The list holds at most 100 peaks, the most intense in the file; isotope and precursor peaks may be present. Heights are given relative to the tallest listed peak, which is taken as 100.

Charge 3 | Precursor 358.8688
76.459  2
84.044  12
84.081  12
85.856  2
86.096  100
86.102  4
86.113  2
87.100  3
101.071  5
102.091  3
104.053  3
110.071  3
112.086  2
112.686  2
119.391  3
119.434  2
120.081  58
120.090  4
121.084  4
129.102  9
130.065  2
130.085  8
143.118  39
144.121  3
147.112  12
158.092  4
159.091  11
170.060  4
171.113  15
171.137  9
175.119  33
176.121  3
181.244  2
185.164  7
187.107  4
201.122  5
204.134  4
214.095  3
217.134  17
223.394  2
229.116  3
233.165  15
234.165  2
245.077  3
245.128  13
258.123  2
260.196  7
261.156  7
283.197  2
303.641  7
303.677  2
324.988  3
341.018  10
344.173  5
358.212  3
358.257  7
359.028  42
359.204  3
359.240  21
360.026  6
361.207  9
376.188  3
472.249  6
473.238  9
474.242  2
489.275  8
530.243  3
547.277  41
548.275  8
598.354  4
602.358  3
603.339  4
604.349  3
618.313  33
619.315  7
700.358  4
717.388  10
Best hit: PFLDIQK[Carboxymethyl]R (leaning, 70%)
Labelled peaks: 86.096 -> imm. L/I, 120.081 -> imm. F, 175.119 -> y1, 217.134 -> a2, 245.128 -> b2, 84.044 -> imm. Q-NH3, 717.388 -> y5, 473.238 -> b4, 489.275 -> y3, 472.249 -> y3-NH3, 201.122 -> int. LD-CO, 101.071 -> imm. Q, 158.092 -> y1-NH3, 700.358 -> y5-NH3, 121.084 -> imm. F isotope, 87.100 -> imm. L/I isotope, 176.121 -> y1 isotope, 376.188 -> int. FLD, 602.358 -> y4, 229.116 -> int. LD, 474.242 -> b4 isotope, 112.086 -> imm. R-NH3

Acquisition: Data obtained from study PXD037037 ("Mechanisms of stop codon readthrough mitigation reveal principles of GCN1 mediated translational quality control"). Organisms in this study: Caenorhabditis elegans and Homo sapiens. Enzyme: trypsin. Peptides were fragmented with HCD and the spectra were recorded on Q Exactive HF.